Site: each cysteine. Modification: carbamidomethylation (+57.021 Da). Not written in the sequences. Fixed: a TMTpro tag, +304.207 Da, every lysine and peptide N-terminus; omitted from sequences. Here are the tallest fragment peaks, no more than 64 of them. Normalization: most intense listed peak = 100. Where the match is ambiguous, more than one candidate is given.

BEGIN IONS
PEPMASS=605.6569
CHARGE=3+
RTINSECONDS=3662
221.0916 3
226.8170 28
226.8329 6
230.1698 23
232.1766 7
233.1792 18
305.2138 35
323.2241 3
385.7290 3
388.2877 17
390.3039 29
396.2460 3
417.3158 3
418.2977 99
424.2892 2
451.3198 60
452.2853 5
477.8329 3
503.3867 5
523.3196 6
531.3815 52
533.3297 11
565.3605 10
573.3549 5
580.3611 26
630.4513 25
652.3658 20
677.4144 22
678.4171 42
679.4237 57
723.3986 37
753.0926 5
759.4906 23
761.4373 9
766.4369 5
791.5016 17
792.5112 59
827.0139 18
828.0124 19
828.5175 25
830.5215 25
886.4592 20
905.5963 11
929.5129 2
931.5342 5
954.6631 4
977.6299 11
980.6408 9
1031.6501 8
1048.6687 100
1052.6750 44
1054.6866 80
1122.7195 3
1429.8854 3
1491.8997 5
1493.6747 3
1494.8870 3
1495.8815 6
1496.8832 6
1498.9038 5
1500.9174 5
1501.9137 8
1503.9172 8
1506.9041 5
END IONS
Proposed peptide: FAEAYYNSNK [90%]
PTMs: only the fixed ones | Calculated monoisotopic mass: 1813.9496 Da | Error: -0.4 ppm | Share of listed intensity explained: 17% | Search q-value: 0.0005 | Protein's organism: Bdellovibrio bacteriovorus | Residues the ladder does not order: N7-S8
Matched peaks: 451.3198 [y1]; 723.3986 [b4]; 305.2138 [intact tag]; 886.4592 [b5]; 652.3658 [b3]; 565.3605 [y2]; 523.3196 [b2]; 766.4369 [y4]; 452.2853 [b1]; 929.5129 [y5]; 424.2892 [a1]

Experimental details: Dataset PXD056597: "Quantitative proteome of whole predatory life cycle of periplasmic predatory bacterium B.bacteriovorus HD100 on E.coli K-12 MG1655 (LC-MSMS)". The sample is from Bdellovibrio bacteriovorus HD100. Experimental condition: strain: HD100 and K-12 MG1655; material: cell pellet; genotype: wild type; medium: Ca/HEPES buffer. Enzymatic digestion was performed using trypsin. Spectra were acquired on Orbitrap Fusion Lumos.